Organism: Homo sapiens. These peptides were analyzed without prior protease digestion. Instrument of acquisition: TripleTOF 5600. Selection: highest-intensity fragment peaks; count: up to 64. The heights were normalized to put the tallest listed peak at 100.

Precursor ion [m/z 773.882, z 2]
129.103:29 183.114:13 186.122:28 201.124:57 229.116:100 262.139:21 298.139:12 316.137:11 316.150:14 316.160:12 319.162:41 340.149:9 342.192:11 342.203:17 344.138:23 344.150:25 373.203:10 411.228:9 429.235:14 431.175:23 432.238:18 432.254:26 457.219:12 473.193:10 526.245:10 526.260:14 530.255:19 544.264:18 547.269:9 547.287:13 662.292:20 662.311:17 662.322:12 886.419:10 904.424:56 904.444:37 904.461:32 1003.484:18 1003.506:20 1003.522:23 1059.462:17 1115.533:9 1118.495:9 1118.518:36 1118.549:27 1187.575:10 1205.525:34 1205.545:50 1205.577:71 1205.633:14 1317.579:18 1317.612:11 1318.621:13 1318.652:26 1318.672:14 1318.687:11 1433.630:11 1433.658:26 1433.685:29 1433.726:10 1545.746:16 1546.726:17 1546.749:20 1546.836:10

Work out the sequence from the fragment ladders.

In neutral form, the 2+ precursor at m/z 773.882 has a mass of 1545.749 Da.

y ladder as read from the C-terminus, with water plus a proton (19.018) as the base:
y2 262.139: +243.121 = a gap consistent with D + K, or R + S
y3 319.162: +57.023 = G
y4 432.238: +113.076 = L/I
y5 547.269: +115.031 = D
y6 662.292: +115.023 = D
y8 904.424: +242.132 = a gap consistent with E + L/I, or K + N
y9 1003.484: +99.060 = V
y10 1118.518: +115.034 = D
y11 1205.545: +87.027 = S
y13 1433.658: +228.113 = a gap consistent with D + L/I, or E + V, or M + P
Delta mass, final y ion to intact peptide (MH+): 113.10 = L/I

b ladder as read from the N-terminus, with a proton (1.007) as the base:
b2 229.116: +228.109 = a gap consistent with D + L/I, or E + V, or M + P
b3 342.203: +113.087 = L/I
b4 429.235: +87.032 = S
b5 544.264: +115.029 = D

Between the cleavages of b 229.116 and y 1433.658, by the precursor mass: 115.01 = D

From these steps alone: LDLSDV[gap 242.132]DDLG[gap 243.121]. Read L as L or I.

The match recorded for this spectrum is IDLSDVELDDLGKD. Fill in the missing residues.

The gap of 242.132 is EL, calculated 242.127.
The gap of 243.121 is KD, calculated 243.122.
Calculated mass 1545.741 Da; observed 1545.749 Da.

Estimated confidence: 99%
Peaks accounted for:
mz,ion
229.12,b2
201.12,a2
904.42,y8
1205.55,y11
319.16,y3
1118.52,y10
186.12,int. GK
1318.65,y12
1433.66,y13
344.15,int. DVE
431.18,int. DLSD
262.14,y2
1546.75,prec
662.29,y6
530.26,y5-17
432.24,y4
1003.48,y9
544.26,b5
342.20,b3
316.15,int. DLS
429.24,b4
298.14,int. DLS-18
1187.58,y11-18
886.42,y8-18
526.25,b5-18
473.19,int. ELDD
547.27,y5
411.23,b4-18
1115.53,b10